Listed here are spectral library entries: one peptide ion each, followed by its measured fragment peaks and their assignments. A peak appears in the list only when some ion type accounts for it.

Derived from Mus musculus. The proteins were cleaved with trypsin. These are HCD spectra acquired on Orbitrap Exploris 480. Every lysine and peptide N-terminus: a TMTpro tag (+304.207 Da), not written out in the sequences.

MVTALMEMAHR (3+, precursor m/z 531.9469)
104.053 9 imm. M
110.072 33 imm. H
158.093 15 y1-NH3
175.119 100 y1
295.151 6 y2-NH3
305.214 15 tag ion
436.256 21 b1
514.257 18 y4
535.325 14 b2
618.362 17 b3-H2O
636.373 20 b3
643.300 17 y5
707.410 26 b4
774.341 24 y6
820.493 7 b5
887.426 6 y7
Reliability: 99%